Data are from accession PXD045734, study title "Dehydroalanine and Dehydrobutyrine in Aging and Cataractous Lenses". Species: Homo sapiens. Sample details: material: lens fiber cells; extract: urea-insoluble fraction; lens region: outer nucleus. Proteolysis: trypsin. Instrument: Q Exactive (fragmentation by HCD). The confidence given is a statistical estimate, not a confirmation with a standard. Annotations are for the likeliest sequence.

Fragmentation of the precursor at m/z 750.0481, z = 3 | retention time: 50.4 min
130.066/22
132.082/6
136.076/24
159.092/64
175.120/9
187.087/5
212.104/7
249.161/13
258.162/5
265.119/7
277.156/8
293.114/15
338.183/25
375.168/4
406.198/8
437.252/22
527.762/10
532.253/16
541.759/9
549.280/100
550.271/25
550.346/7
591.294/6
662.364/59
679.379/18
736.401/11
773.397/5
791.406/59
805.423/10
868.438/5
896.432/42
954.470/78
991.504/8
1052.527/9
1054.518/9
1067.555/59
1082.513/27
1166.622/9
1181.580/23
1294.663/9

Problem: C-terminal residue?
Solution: R, that is, arginine.

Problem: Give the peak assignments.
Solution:
| m/z | ion |
|---|---|
| 136.08 | immonium Y |
| 159.09 | immonium W |
| 175.12 | y1 |
| 212.10 | PN internal |
| 249.16 | LY-28 internal |
| 265.12 | YE-28 internal |
| 277.16 | LY internal |
| 293.11 | YE internal |
| 338.18 | b3 |
| 375.17 | PNY internal |
| 406.20 | LYE internal |
| 437.25 | b4 |
| 532.25 | y4-17 |
| 541.76 | b9^2+ |
| 549.28 | y4 |
| 591.29 | b10^2+ |
| 662.36 | y5 |
| 679.38 | b6 |
| 736.40 | b7 |
| 773.40 | y6-18 |
| 791.41 | y6 |
| 868.44 | a8 |
| 896.43 | b8 |
| 954.47 | y7 |
| 1054.52 | a9 |
| 1067.56 | y8 |
| 1082.51 | b9 |
| 1166.62 | y9 |
| 1181.58 | b10 |
| 1294.66 | b11 |

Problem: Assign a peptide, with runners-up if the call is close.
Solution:
- SLHVLEGC[Carbamidomethyl]WVLYELPNYR (almost certain)

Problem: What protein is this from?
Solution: Gamma-crystallin C (CRYGC, P07315), residues 123 to 140.

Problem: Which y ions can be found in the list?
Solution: y1, y4, y5, y6, y7, y8 and y9.

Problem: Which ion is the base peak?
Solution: m/z 549.280 = y4; the last 4 residues (PNYR), charge 1+.